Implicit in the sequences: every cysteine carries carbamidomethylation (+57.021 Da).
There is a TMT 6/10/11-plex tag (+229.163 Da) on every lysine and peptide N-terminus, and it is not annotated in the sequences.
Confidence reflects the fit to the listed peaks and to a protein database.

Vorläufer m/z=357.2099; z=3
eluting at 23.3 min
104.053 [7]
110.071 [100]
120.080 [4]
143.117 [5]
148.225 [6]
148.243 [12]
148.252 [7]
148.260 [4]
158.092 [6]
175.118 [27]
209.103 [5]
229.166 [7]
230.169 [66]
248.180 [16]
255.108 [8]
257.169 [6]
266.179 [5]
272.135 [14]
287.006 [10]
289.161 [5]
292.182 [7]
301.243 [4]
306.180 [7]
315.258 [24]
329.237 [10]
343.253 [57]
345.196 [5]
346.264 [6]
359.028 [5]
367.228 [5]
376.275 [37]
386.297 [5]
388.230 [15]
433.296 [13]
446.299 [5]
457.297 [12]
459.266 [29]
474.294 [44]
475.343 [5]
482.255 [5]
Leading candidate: IMHAVNR
Confidence in the match: very strong, 99%
Theoretical neutral mass: 1068.6065 Da
Error: +1.3 ppm
Protein: Dipeptidyl peptidase 4 (DPP4, Q9N2I7)
Observed mass: 1068.608 Da
Matched peaks:
104.053 [7] (imm(M))
110.071 [100] (imm(H))
120.080 [4] (none)
143.117 [5] (none)
148.225 [6] (none)
148.243 [12] (none)
148.252 [7] (none)
148.260 [4] (none)
158.092 [6] (y1-NH3)
175.118 [27] (y1)
209.103 [5] (HA internal)
229.166 [7] (none)
230.169 [66] (whole tag)
248.180 [16] (none)
255.108 [8] (none)
257.169 [6] (none)
266.179 [5] (none)
272.135 [14] (y2-NH3)
287.006 [10] (none)
289.161 [5] (y2)
292.182 [7] (none)
301.243 [4] (none)
306.180 [7] (b3++)
315.258 [24] (a1)
329.237 [10] (none)
343.253 [57] (b1)
345.196 [5] (none)
346.264 [6] (none)
359.028 [5] (none)
367.228 [5] (none)
376.275 [37] (none)
386.297 [5] (none)
388.230 [15] (y3)
433.296 [13] (none)
446.299 [5] (a2)
457.297 [12] (none)
459.266 [29] (y4)
474.294 [44] (b2)
475.343 [5] (none)
482.255 [5] (none)

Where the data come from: The sample was sourced from Felis catus. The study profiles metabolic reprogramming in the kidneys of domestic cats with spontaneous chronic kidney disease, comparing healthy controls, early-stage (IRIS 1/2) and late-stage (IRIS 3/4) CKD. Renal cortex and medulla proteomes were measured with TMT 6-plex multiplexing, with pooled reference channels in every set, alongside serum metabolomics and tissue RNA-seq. Recorded for this sample: material: kidney cortex. The protease used was trypsin. The spectra were recorded on Orbitrap Fusion Lumos.